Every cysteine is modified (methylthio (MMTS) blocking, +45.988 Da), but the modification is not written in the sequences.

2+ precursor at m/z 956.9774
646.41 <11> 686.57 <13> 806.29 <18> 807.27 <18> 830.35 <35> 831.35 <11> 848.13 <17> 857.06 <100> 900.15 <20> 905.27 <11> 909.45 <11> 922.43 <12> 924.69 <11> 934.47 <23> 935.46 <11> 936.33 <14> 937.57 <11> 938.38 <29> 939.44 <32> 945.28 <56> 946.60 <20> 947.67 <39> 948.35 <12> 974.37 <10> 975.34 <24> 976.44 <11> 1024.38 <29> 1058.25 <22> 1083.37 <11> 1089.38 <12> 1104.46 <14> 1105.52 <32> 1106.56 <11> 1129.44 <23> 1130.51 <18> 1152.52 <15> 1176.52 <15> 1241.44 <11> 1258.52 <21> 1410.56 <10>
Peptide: LSPEDIEAIDALNKNDR - fairly high, 90%
Chemical formula: C80H133N23O31
Theoretical neutral mass: 1911.9538 Da
Matched intensity: 39%
Backbone bonds with an ion: 5 of 16
Taxon: Bemisia tabaci
Order not fixed by the main ion series: L1-S2, P3-I6, A8-I9, A11-R17
Fragment ions:
  830.35 y7
  831.35 y7 iso1
  857.06 y15²⁺
  945.28 y8
  947.67 prec-H2O²⁺
  1083.37 b10
  1129.44 y10
  1130.51 y10 iso1
  1241.44 y11-NH3
  1258.52 y11

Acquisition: Sample organism: Bemisia tabaci. Sample details: material: whole adult insects; medium: cotton seedlings. Enzymatic digestion was performed using trypsin. The instrument used was LTQ Orbitrap Velos. Fragment m/z values are accurate only to about 0.5.